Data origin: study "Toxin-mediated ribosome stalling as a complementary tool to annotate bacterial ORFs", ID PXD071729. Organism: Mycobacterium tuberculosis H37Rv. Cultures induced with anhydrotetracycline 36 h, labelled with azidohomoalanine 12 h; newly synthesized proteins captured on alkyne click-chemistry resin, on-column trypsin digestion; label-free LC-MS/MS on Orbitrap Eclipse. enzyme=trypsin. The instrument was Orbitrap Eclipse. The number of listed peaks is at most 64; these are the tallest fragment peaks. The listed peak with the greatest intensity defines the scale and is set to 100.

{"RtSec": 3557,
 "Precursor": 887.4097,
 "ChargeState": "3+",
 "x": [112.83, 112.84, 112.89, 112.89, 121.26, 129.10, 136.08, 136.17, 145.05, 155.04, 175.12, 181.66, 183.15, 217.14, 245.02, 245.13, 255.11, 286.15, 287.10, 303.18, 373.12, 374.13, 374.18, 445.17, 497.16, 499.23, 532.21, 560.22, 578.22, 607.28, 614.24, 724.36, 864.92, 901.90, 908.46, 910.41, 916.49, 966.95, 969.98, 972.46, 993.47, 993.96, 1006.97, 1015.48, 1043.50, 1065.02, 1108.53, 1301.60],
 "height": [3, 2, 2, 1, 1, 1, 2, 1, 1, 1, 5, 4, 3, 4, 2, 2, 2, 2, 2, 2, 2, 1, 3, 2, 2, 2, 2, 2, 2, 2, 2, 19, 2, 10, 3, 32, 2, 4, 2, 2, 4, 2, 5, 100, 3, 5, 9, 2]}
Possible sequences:
#1 GTNGDSVPIPC[Carbamidomethyl]DTC[Carbamidomethyl]GGRGEVQTVQR | 90%
Precursor error: -0.2 ppm
Matched intensity: 75%
Cleavages seen: 9 of 24
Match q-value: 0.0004
Observed mass: 2659.207 Da
Peak identities:
m/z 1015.48: y18^2+
m/z 910.41: y16^2+
m/z 724.36: y13^2+
m/z 901.90: y16-17^2+
m/z 1108.53: y20^2+
m/z 1065.02: y19^2+
m/z 175.12: y1
m/z 1006.97: y18-17^2+
m/z 966.95: y17^2+
m/z 287.10: internal NGD
m/z 303.18: y2
m/z 614.24: b7-17
m/z 373.12: internal PC[Carbamidomethyl]D
m/z 916.49: y8
m/z 445.17: b5
m/z 255.11: b3-18
m/z 286.15: y2-17